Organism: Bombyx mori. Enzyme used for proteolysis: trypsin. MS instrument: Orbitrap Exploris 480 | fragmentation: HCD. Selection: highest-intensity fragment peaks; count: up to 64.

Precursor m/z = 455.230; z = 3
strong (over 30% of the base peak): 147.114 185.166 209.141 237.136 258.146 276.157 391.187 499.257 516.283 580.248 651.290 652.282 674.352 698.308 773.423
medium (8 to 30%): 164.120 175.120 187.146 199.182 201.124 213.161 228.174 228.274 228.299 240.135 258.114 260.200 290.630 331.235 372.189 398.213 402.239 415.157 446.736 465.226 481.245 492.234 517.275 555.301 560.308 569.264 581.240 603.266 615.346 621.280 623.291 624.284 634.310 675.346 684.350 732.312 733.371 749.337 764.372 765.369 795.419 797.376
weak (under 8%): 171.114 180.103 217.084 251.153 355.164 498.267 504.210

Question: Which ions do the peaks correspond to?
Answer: 147.11 (y1), 276.16 (y2), 391.19 (y3), 492.23 (y4), 621.28 (y5), 749.34 (y6), 228.17 (b2), 402.24 (b4), 516.28 (b5), 615.35 (b6), 258.15 (y2-H2O), 603.27 (y5-H2O), 732.31 (y6-NH3), 498.27 (b5-H2O), 499.26 (b5-NH3)

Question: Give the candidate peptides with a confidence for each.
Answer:
1) KVSSNVQETN[+0.9840]EK, 0.99

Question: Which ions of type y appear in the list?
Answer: y1, y2, y3, y4, y5 and y6.

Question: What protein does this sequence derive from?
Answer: Apolipophorin-III (692632, A0A8R2R2W4), residues 231 to 242 (other genes whose proteins hold it: 1).

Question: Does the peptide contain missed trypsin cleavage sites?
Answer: 1, after K1.